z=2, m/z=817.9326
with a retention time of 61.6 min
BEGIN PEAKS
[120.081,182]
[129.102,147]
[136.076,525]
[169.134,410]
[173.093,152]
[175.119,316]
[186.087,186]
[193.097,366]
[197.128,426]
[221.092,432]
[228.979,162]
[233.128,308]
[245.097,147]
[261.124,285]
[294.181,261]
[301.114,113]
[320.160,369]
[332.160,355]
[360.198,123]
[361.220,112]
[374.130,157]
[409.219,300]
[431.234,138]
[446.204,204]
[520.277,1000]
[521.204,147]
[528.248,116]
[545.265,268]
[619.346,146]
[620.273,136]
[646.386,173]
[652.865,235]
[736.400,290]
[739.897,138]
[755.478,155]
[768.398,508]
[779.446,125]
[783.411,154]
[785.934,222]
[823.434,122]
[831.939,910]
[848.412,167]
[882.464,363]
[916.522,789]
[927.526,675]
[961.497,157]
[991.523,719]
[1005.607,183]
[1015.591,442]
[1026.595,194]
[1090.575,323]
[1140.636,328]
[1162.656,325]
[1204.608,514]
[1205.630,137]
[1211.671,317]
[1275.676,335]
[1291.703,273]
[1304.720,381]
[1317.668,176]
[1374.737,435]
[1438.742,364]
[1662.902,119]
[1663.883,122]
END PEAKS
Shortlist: unknown
Neutral mass: 1633.851 Da

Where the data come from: Sample details: organism: Metallosphaera javensis; material: whole cells; treatment: none (host monoculture). The proteins underwent trypsin digestion. The instrument in this experiment was Orbitrap Exploris 480; ions were fragmented by HCD.